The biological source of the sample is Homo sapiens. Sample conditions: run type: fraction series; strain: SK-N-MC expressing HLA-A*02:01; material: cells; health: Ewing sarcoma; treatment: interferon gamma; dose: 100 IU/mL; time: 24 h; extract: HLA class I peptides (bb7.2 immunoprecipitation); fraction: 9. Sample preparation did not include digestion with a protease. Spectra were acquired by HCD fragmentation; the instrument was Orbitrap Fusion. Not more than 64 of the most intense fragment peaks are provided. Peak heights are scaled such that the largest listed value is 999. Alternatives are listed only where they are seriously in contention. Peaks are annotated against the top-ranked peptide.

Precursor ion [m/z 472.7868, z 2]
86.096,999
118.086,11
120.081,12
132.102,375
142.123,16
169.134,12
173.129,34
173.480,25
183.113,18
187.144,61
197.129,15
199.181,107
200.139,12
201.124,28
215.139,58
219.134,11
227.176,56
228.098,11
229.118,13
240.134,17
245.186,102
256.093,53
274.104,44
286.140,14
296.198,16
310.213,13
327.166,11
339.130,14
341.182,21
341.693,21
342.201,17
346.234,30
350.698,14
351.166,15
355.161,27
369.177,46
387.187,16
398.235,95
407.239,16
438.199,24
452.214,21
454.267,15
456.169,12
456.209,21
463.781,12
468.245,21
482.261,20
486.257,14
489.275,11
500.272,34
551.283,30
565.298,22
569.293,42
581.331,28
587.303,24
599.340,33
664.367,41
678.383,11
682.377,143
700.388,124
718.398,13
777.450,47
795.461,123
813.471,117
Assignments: y1 +I 132.102 | y2 +I 245.186 | y3 +T 346.234 | b3 +EKE 387.187 | b4 +L 500.272 | b5 +V 599.340 | b6 +T 700.388 | b6 2+ 350.698 | b7 +I 813.471 | b7 2+ 407.239 | y2-H2O 227.176 | b2-H2O 240.134 | b3-H2O 369.177 | b4-H2O 482.261 | b5-H2O 581.331 | b6-H2O 682.377 | b6-H2O 2+ 341.693 | b7-H2O 795.461 | b7-H2O 2+ 398.235 | prec-H2O 2+ 463.781 | internal-VT-CO 173.129 | internal-VT-H2O 183.113 | internal-TI-CO 187.144 | internal-TI-H2O 197.129 | internal-VT 201.124 | internal-TI 215.139 | internal-ELV 342.201 | imm L/I 86.096
Potential peptides: {"EKELVTII": "likely, 80%", "LLDGTVTLI": "long shot, 5%"}
More than one sequence is compatible with the scan.